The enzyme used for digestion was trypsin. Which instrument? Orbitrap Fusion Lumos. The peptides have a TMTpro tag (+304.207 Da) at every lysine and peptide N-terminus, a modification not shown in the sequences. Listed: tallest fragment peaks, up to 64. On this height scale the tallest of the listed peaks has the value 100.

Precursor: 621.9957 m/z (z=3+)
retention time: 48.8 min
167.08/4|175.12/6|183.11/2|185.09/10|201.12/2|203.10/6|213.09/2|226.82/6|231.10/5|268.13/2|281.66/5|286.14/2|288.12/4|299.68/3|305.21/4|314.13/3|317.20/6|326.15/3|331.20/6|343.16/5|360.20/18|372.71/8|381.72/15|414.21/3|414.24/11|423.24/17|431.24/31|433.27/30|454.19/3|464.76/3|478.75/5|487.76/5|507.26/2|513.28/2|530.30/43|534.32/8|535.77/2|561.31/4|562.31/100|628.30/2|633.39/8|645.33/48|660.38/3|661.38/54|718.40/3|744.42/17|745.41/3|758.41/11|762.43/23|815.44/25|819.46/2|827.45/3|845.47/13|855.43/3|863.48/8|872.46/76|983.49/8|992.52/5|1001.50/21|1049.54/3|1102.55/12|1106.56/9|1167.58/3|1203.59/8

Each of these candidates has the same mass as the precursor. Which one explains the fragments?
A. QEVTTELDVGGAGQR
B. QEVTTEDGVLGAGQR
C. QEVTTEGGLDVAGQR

C, that is, QEVTTEGGLDVAGQR. Counting the matched b and y ions gives 13 for A, 13 for B and 19 for C.

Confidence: 99%
Fragment annotation: b2 562.31, y9 872.46, b3 661.38, y6 645.33, y5 530.30, y4 431.24, b1 433.27, y8 815.44, b4 762.43, y10 1001.50, y3 360.20, b4-H2O 744.42, b5-H2O 845.47, y11 1102.55, y7 758.41, internal TT-H2O 185.09, b8 1106.56, y12 1203.59, a3 633.39, b5 863.48, y10-H2O 983.49, a2 534.32, internal TT 203.10, y1 175.12, internal GGLD 343.16, internal TE 231.10, b6 992.52, intact tag 305.21, internal TEG 288.12, y9-NH3 855.43, y4-NH3 414.21, b7 1049.54, internal TE-H2O 213.09, y5-NH3 513.28, internal VT-H2O 183.11, internal GLD 286.14, y6-NH3 628.30, internal VT 201.12